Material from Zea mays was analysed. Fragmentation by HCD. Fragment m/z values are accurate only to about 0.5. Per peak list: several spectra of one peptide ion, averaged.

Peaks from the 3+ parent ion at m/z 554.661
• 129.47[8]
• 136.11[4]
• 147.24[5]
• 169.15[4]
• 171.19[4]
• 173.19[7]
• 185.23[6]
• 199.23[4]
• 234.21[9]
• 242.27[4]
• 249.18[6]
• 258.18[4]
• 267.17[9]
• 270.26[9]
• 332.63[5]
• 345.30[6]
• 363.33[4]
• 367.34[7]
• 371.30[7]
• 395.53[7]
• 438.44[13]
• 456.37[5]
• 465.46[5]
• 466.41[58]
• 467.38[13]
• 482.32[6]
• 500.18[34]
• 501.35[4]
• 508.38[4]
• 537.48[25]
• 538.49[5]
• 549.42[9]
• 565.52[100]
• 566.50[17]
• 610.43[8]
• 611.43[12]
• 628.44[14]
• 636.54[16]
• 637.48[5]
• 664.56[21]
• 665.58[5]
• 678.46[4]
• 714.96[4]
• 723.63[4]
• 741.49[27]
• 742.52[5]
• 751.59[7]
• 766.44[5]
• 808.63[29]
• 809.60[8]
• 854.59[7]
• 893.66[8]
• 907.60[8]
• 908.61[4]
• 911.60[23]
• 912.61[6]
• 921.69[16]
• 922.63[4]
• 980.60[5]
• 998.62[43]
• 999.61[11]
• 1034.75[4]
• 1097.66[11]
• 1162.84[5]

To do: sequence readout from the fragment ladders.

Precursor m/z 554.661 at 3+ works out to 1660.961 Da neutral mass.

Stepping through the y ions from the C-terminus, beginning from water plus a proton (19.018):
y1 147.24: +128.22 = K/Q
y2 234.21: +86.97 = S
y3 363.33: +129.12 = E
y5 628.44: +265.11 = perhaps H + K/Q (order unknown)
y6 741.49: +113.05 = L/I
y7 854.59: +113.10 = L/I
y8 911.60: +57.01 = G
y9 998.62: +87.02 = S
y10 1097.66: +99.04 = V
Step from the final y ion to the whole peptide (MH+): 564.31 = a gap, left open

b-ion series, N-terminus onward, starting at 1.007 (a proton):
b2 270.26: +269.25 = perhaps L/I + R (order unknown)
b3 367.34: +97.08 = P
b4 466.41: +99.07 = V
b5 565.52: +99.11 = V
b6 664.56: +99.04 = V
b7 751.59: +87.03 = S
b8 808.63: +57.04 = G
b9 921.69: +113.06 = L/I
b10 1034.75: +113.06 = L/I
b11 1162.84: +128.09 = K/Q

Given the precursor mass, the b ion at 1162.84 and the y ion at 363.33 break bonds that are 136.81 apart: H

That gives <gap 269.25>PVVVSGLL(K/Q)HES(K/Q); these steps do not settle the rest. Leu and Ile weigh the same, so both are written L.

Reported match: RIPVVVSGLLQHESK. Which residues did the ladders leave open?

The gap of 269.25 is RI, calculated 269.185.
Peptide mass: 1660.962 Da (calculated).

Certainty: very high, 99%
Annotated peaks: 147.24 = y1, 234.21 = y2, 242.27 = a2, 270.26 = b2, 345.30 = y3-H2O, 363.33 = y3, 367.34 = b3, 371.30 = y6 2+, 438.44 = a4, 456.37 = y8 2+, 466.41 = b4, 467.38 = b4 isotope, 482.32 = y4-H2O, 500.18 = y9 2+ or y4, 537.48 = a5, 549.42 = y10 2+, 565.52 = b5, 566.50 = b5 isotope, 610.43 = y5-H2O, 611.43 = y5-NH3, 628.44 = y5, 636.54 = a6, 664.56 = b6, 665.58 = b6 isotope, 714.96 = b13 2+, 741.49 = y6, 742.52 = y6 isotope, 751.59 = b7, 808.63 = b8, 809.60 = b8 isotope, 854.59 = y7, 893.66 = a9 or y8-H2O, 911.60 = y8, 912.61 = y8 isotope, 921.69 = b9, 922.63 = b9 isotope, 980.60 = y9-H2O, 998.62 = y9, 999.61 = y9 isotope, 1034.75 = b10, 1097.66 = y10, 1162.84 = b11